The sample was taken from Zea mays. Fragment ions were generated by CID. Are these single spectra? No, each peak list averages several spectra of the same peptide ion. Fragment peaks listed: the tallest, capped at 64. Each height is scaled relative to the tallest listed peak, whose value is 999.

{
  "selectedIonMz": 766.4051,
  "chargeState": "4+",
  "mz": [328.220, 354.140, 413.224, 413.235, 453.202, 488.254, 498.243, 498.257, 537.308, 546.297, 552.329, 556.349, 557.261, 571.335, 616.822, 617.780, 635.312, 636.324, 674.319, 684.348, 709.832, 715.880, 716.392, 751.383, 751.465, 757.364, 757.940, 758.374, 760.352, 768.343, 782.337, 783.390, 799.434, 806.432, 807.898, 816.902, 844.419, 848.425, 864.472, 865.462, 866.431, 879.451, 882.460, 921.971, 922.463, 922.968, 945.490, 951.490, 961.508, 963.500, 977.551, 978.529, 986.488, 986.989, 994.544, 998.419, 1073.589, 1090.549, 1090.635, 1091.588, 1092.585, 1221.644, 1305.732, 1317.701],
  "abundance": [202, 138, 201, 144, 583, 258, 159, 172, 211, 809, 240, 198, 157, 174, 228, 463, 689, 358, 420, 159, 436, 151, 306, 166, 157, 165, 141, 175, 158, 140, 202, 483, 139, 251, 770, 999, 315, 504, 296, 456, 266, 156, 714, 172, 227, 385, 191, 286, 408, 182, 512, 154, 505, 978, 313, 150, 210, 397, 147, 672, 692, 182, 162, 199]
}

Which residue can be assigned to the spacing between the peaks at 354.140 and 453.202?
Peak-to-peak difference 99.062; matches valine (V), residue mass 99.068.

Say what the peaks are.
- 488.25: y4+
- 635.31: y5+
- 994.54: y8+
- 1091.59: y9+
- 546.30: y9++
- 715.88: y12++
- 354.14: b3+
- 453.20: b4+
- 768.34: b7+
- 998.42: b9+
- 617.78: b11++
- 674.32: b12++
- 709.83: b13++
- 816.90: b15++
- 921.97: b17++
- 986.49: b18++
- 413.22: y3-H2O+
- 757.36: b14-H2O++
- 807.90: b15-H2O++
- 636.32: y5+ isotope
- 922.46: b17++ isotope
- 922.97: b17++ 2nd isotope
- 986.99: b18++ isotope
- 1092.59: y9+ isotope

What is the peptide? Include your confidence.
TDHVSIDTEVHLALTPLEPIVFFGFHK
Confidence: 0.99

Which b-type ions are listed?
b3, b4, b7, b9, b11, b12, b13, b15, b17 and b18.

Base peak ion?
At m/z 816.902 the ion is b15++, which denotes the first 15 residues (TDHVSIDTEVHLALT), charge 2+.